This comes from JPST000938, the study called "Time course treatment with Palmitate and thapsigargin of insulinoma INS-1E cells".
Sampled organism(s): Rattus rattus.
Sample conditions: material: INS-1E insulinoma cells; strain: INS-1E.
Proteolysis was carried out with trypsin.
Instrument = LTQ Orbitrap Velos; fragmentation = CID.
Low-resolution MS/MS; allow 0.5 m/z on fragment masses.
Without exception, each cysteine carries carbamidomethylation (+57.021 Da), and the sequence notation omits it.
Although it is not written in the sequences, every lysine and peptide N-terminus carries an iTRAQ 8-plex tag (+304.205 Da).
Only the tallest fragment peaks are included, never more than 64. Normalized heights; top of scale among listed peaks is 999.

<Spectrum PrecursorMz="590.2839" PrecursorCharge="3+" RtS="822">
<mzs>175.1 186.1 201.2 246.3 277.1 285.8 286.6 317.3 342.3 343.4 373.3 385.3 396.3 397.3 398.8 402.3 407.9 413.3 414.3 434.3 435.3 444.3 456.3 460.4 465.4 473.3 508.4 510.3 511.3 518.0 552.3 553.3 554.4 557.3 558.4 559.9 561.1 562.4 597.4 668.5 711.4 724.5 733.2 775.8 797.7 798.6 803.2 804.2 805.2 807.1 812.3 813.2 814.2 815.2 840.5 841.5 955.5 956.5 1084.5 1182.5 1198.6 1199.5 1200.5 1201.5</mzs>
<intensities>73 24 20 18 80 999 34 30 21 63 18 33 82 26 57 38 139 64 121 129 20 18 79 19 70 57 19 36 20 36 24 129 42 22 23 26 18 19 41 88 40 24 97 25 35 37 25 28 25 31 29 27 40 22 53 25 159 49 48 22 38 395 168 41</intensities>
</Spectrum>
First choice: EYNEDEDPAARR (99%)
Theoretical neutral mass: 1767.8331 Da
Error: -1.8 ppm
Explained intensity: 66%
Bonds covered: 10 of 11
Fragment ions:
175.1,y1
285.8,y5++
343.4,y6++
402.3,y3
407.9,y7++
434.3,b1
435.3,b1 iso1
465.4,y8++
473.3,y4
552.3,y5-H2O
553.3,y5-NH3
554.4,y5-NH3 iso1
597.4,b2
668.5,y11++
711.4,b3
840.5,b4
841.5,b4 iso1
955.5,b5
956.5,b5 iso1
1084.5,b6
1182.5,b7-NH3
1199.5,b7
1200.5,b7 iso1